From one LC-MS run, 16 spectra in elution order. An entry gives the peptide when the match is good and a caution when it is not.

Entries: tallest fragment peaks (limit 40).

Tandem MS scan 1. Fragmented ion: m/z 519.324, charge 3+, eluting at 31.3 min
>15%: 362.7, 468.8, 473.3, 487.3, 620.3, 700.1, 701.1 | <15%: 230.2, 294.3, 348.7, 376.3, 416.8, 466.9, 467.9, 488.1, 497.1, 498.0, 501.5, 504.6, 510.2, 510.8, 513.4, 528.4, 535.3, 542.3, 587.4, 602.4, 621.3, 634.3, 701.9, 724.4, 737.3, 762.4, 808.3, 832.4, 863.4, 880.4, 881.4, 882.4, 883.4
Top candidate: [TMT6plex]-K[TMT6plex]HPDFPK[TMT6plex], 99%
Mods: a TMT 6/10/11-plex tag on the N-terminus, a TMT 6/10/11-plex tag on K1 and a TMT 6/10/11-plex tag on K7
Calculated monoisotopic mass: 1554.9491 Da
Organism: Homo sapiens
Fragment annotation:
468.8 b4 2+
620.3 y3
362.7 b2 2+
473.3 y2
832.4 y5
376.3 y1
724.4 b2
542.3 b5 2+
513.4 precursor-H2O 3+
416.8 y5 2+
621.3 y3 M+1
602.4 y3-H2O
587.4 b1
294.3 b1 2+

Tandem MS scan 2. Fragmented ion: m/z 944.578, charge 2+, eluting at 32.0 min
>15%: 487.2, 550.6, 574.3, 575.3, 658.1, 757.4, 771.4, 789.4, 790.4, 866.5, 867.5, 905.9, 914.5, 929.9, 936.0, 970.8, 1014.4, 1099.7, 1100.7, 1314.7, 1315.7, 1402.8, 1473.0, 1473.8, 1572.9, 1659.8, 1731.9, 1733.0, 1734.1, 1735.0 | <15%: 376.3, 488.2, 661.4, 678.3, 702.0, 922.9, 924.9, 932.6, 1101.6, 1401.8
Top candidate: [TMT6plex]-SVASSQPAK[TMT6plex]PTK[TMT6plex], 99%
Mods: a TMT 6/10/11-plex tag on the N-terminus, a TMT 6/10/11-plex tag on K9 and a TMT 6/10/11-plex tag on K12
Calculated monoisotopic mass: 1887.1398 Da
Organism: Homo sapiens
Fragment annotation:
574.3 y3 or b4
1099.7 y6
1314.7 y8
936.0 precursor-H2O 2+
789.4 b6
658.1 y8 2+ or b9 2+
771.4 b6-H2O
790.4 b6 M+1
550.6 y6 2+
1473.8 y10 M+1
1473.0 y10
914.5 y4-NH3
487.2 b3
1401.8 y9
661.4 b5
376.3 y1

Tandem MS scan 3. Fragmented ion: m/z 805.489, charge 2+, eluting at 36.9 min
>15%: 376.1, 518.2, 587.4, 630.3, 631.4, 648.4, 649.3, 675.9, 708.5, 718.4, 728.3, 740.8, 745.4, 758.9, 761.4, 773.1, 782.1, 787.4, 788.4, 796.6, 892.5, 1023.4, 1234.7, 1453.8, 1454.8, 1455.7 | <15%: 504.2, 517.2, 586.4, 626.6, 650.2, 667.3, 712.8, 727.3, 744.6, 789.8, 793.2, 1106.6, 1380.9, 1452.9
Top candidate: [TMT6plex]-K[TMT6plex]MPQYQK[TMT6plex], 95%
Mods: a TMT 6/10/11-plex tag on the N-terminus, a TMT 6/10/11-plex tag on K1 and a TMT 6/10/11-plex tag on K7
Calculated monoisotopic mass: 1608.9630 Da
Fragment annotation:
892.5 y5
787.4 a3
1023.4 y6
587.4 b1
718.4 b2
649.3 y3-H2O
796.6 precursor-H2O 2+
1234.7 b6
376.1 y1
504.2 y2
1106.6 b5
667.3 y3
650.2 y3-H2O M+1

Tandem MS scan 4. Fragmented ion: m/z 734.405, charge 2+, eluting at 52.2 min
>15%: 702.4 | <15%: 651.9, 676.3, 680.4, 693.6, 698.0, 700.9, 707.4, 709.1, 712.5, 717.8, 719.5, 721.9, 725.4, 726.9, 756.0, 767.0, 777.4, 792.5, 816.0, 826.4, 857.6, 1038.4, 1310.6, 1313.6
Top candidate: [TMT6plex]-TVNM[Oxidation]TWNK[TMT6plex], 90%
Mods: a TMT 6/10/11-plex tag on the N-terminus, oxidation on M4 and a TMT 6/10/11-plex tag on K8
Calculated monoisotopic mass: 1466.7957 Da
Organism: Homo sapiens
Fragment annotation:
725.4 precursor-H2O 2+

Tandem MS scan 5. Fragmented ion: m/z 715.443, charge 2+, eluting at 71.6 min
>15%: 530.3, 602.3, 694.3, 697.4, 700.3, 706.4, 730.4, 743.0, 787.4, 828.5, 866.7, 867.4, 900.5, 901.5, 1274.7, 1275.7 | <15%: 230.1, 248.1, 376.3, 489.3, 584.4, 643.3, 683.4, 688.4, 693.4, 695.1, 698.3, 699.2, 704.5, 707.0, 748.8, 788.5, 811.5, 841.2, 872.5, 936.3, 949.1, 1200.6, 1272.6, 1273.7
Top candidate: [TMT6plex]-GTTIQGLPGK[TMT6plex], 99%
Mods: a TMT 6/10/11-plex tag on the N-terminus and a TMT 6/10/11-plex tag on K10
Calculated monoisotopic mass: 1428.8706 Da
Organism: Homo sapiens
Fragment annotation:
530.3 y3
900.5 b7
700.3 y5
730.4 b5
787.4 b6
602.3 b4
706.4 precursor-H2O 2+
828.5 y6
901.5 b7 M+1
683.4 y5-NH3
872.5 a7
489.3 b3
811.5 y6-NH3
376.3 y1
788.5 b6 M+1
643.3 y4
584.4 b4-H2O

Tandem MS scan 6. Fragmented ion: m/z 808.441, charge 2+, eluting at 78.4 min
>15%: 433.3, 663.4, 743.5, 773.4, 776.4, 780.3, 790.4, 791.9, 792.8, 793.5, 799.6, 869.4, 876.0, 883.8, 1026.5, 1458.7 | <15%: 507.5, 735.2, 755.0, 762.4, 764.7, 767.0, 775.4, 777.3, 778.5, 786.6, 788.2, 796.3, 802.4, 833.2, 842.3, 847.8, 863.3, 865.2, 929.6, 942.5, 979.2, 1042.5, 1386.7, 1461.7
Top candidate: [TMT6plex]-SVSSPSSFTMK[TMT6plex], 90%
Mods: a TMT 6/10/11-plex tag on the N-terminus and a TMT 6/10/11-plex tag on K11
Calculated monoisotopic mass: 1614.8693 Da
Organism: Homo sapiens
Fragment annotation:
799.6 precursor-H2O 2+
1026.5 y7
929.6 y6
842.3 y5
507.5 y2

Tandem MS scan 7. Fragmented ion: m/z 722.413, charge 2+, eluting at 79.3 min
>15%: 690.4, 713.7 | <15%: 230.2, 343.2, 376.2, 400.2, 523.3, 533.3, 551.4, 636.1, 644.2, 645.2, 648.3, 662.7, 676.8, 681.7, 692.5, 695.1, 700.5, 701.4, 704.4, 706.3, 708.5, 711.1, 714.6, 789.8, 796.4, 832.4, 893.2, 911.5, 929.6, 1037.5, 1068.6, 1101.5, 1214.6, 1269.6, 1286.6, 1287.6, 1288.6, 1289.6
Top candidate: [TMT6plex]-FRDC[Carbamidomethyl]LFK[TMT6plex], 99%
Mods: a TMT 6/10/11-plex tag on the N-terminus, carbamidomethylation on C4 and a TMT 6/10/11-plex tag on K7
Calculated monoisotopic mass: 1442.8110 Da
Fragment annotation:
713.7 precursor-H2O 2+
796.4 y4
648.3 b3
376.2 y1
911.5 y5
1068.6 b6
523.3 y2
533.3 b2

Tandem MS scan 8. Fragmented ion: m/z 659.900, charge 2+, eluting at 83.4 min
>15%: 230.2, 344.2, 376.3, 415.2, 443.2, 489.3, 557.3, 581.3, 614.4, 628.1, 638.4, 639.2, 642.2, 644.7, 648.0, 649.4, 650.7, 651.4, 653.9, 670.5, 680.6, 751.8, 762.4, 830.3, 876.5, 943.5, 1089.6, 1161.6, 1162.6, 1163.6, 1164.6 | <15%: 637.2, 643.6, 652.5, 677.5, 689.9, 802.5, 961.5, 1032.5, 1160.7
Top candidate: [TMT6plex]-GGVNIC[Carbamidomethyl]LK[TMT6plex], 99%
Mods: a TMT 6/10/11-plex tag on the N-terminus, carbamidomethylation on C6 and a TMT 6/10/11-plex tag on K8
Calculated monoisotopic mass: 1317.7844 Da
Organism: Homo sapiens
Fragment annotation:
649.4 y3
876.5 y5
557.3 b4
376.3 y1
650.7 precursor-H2O 2+
762.4 y4
670.5 b5
489.3 y2
415.2 a3
830.3 b6
943.5 b7
443.2 b3
344.2 b2
1032.5 y7

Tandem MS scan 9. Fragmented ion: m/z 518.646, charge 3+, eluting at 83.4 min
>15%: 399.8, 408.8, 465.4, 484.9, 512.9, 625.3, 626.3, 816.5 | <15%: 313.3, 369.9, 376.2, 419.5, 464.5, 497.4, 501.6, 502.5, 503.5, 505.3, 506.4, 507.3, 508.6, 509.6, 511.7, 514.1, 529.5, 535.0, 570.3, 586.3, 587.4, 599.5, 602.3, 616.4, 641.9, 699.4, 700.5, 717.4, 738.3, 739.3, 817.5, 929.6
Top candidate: [TMT6plex]-TATITVLPQQPR, 99%
Mods: a TMT 6/10/11-plex tag on the N-terminus
Calculated monoisotopic mass: 1552.9140 Da
Organism: Homo sapiens
Fragment annotation:
625.3 y5
465.4 b7 2+
408.8 b6 2+
399.8 b6-H2O 2+
626.3 y5 M+1
512.9 precursor-H2O 3+
816.5 b6
313.3 y5 2+
738.3 y6
929.6 b7
369.9 y6 2+
717.4 b5
699.4 b5-H2O
641.9 b10 2+
817.5 b6 M+1
739.3 y6 M+1
616.4 b4
700.5 b5-H2O M+1

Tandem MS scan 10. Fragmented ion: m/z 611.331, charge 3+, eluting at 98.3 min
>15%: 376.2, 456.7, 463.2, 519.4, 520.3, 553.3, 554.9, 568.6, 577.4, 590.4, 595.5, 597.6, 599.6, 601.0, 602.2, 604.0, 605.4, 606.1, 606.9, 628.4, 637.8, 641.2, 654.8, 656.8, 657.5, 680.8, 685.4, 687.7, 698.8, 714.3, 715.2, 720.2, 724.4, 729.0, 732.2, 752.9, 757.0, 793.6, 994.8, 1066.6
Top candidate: [TMT6plex]-SAGMYQGLAFGGSK[TMT6plex], 90%
Mods: a TMT 6/10/11-plex tag on the N-terminus and a TMT 6/10/11-plex tag on K14
Calculated monoisotopic mass: 1830.9704 Da
Organism: Homo sapiens
Fragment annotation:
729.0 b13 2+
554.9 b9 2+
656.8 b11 2+
628.4 b10 2+
605.4 precursor-H2O 3+
376.2 y1
685.4 b12 2+
724.4 y5
577.4 y4
520.3 y3
463.2 y2
519.4 b8 2+

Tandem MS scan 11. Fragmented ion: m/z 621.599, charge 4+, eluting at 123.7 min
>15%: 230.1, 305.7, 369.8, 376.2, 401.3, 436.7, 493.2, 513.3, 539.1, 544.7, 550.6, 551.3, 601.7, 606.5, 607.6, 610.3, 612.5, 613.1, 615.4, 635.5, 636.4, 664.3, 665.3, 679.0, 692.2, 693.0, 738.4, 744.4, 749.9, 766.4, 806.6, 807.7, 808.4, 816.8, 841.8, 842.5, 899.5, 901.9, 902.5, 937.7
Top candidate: [TMT6plex]-GTYIHALDNGLFTLGAPHK[TMT6plex], 99%
Mods: a TMT 6/10/11-plex tag on the N-terminus and a TMT 6/10/11-plex tag on K19
Calculated monoisotopic mass: 2482.3738 Da
Organism: Homo sapiens
Fragment annotation:
610.3 y3
401.3 b5 2+
436.7 b6 2+
550.6 b8 2+ or y8 2+
806.6 y13 2+
664.3 b4
376.2 y1
636.4 b10 2+
749.9 y12 2+
841.8 y14 2+
766.4 b12 2+
305.7 y3 2+
738.4 y5
493.2 b7 2+
937.7 b16 2+
551.3 b3
635.5 y10 2+
692.2 y11 2+
369.8 y5 2+
665.3 b4 M+1
513.3 y2
816.8 b13 2+

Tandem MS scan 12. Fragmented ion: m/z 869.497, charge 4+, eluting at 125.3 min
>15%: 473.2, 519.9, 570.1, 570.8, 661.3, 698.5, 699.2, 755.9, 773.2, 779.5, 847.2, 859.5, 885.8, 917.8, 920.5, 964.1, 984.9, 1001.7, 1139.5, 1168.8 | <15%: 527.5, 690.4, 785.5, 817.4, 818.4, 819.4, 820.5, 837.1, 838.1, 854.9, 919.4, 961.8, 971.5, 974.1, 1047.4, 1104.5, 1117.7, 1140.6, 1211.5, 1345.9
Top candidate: [TMT6plex]-GLLAQGLRPESPPPAGPLLNGAPAGESPQPK[TMT6plex], 90%
Mods: a TMT 6/10/11-plex tag on the N-terminus and a TMT 6/10/11-plex tag on K31
Calculated monoisotopic mass: 3473.9400 Da
Organism: Homo sapiens
Fragment annotation:
1168.8 b22 2+
1139.5 y9
570.1 y9 2+
698.5 y4
473.2 y2
885.8 b16 2+
519.9 b8 2+
1140.6 y9 M+1
1047.4 b19 2+
1104.5 b20 2+
971.5 y7
785.5 y5
1345.9 b26 2+
1117.7 b9-H2O

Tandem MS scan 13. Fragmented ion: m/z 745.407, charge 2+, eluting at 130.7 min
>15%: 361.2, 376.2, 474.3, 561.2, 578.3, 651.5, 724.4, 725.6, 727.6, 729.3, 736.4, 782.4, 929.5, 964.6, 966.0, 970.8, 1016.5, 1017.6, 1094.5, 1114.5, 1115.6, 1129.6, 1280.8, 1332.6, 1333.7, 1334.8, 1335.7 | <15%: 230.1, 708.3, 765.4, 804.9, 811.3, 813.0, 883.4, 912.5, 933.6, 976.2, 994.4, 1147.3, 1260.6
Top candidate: [TMT6plex]-MLSFGFSDK[TMT6plex], 99%
Mods: a TMT 6/10/11-plex tag on the N-terminus and a TMT 6/10/11-plex tag on K9
Calculated monoisotopic mass: 1488.8052 Da
Organism: Homo sapiens
Fragment annotation:
1114.5 b8
376.2 y1
736.4 precursor-H2O 2+
782.4 y5
1016.5 y7
929.5 y6
474.3 b2
1129.6 y8
361.2 b1
1017.6 y7 M+1
1115.6 b8 M+1
561.2 b3
578.3 y3
765.4 b5
708.3 b4 or y4-NH3
912.5 b6

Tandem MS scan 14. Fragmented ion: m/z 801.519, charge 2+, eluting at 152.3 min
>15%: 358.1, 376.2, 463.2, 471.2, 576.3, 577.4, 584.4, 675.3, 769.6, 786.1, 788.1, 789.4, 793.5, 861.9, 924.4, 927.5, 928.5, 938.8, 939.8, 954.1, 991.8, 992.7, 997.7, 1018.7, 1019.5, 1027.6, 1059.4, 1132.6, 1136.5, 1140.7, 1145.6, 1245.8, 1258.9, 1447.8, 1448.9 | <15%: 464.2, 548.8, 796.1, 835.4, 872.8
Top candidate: [TMT6plex]-QLITELVISK[TMT6plex], 99%
Mods: a TMT 6/10/11-plex tag on the N-terminus and a TMT 6/10/11-plex tag on K10
Calculated monoisotopic mass: 1601.0169 Da
Organism: Homo sapiens
Fragment annotation:
471.2 b2
576.3 y3
376.2 y1
584.4 b3
675.3 y4
1018.7 y7
358.1 b1
927.5 b6
463.2 y2

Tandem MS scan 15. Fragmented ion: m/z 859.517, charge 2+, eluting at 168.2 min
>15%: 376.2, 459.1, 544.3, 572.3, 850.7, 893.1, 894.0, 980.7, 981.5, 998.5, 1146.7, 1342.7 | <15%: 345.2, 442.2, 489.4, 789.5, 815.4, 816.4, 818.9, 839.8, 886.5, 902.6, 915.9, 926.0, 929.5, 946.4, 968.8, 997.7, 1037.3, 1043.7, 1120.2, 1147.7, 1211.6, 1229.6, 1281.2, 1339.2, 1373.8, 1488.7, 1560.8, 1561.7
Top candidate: [TMT6plex]-DNLPFLNSVLK[TMT6plex], 99%
Mods: a TMT 6/10/11-plex tag on the N-terminus and a TMT 6/10/11-plex tag on K11
Calculated monoisotopic mass: 1717.0180 Da
Organism: Homo sapiens
Fragment annotation:
1146.7 y8
572.3 b3
544.3 a3
459.1 b2
850.7 precursor-H2O 2+
376.2 y1
1342.7 b10
1147.7 y8 M+1
902.6 y6
816.4 b5
1373.8 y10
929.5 b6
489.4 y2
1229.6 b9
789.5 y5
345.2 b1
1211.6 b9-H2O
1043.7 b7
442.2 b2-NH3

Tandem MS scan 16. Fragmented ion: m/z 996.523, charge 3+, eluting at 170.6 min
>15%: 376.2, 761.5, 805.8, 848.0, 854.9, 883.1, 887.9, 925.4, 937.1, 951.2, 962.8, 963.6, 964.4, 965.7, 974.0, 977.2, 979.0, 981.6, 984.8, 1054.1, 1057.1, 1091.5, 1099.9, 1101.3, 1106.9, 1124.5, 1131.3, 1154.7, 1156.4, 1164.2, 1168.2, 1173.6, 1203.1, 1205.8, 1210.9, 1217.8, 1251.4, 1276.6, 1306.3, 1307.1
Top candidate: [TMT6plex]-NSLFFSAQPFEITASTNNEGNLK[TMT6plex], 60%
Fragment annotation:
1306.3 b22 2+
1124.5 b8
925.4 b6
376.2 y1
883.1 b14-H2O 2+
1276.6 y10
805.8 b12 2+
1205.8 y9
1099.9 b18 2+

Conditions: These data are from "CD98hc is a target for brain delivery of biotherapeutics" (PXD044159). Origin (species): Homo sapiens. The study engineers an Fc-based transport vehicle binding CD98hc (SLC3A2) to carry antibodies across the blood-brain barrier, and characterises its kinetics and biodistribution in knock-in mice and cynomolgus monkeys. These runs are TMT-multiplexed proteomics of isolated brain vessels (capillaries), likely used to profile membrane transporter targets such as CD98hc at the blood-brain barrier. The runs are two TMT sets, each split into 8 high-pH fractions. Protease for the digest: trypsin. These are CID spectra acquired on Orbitrap Fusion. Expect fragment mass errors of up to 0.5 m/z.